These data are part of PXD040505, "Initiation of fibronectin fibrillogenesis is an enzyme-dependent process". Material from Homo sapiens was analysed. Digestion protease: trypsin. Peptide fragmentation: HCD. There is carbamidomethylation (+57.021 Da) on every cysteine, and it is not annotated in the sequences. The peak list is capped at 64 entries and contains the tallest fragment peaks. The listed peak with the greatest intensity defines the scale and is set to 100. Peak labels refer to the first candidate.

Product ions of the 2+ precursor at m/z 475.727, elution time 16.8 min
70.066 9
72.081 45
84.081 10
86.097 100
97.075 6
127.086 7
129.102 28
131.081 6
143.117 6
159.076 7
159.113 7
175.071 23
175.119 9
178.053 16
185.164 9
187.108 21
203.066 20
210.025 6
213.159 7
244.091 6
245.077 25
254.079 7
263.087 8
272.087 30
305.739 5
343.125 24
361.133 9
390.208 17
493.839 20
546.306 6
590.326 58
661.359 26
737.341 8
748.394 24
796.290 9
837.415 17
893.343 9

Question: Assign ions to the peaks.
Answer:
- 175.119: y1
- 390.208: y3
- 590.326: y5
- 661.359: y6
- 748.394: y7
- 203.066: b2
- 361.133: b4
- 272.087: b3-H2O
- 343.125: b4-H2O
- 175.071: a2
- 131.081: internal-SA-CO
- 159.076: internal-SA
- 86.097: Imm-L/I

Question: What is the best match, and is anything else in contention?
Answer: {"DSSALSSQR": "99%"}

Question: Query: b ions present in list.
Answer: b2 and b4.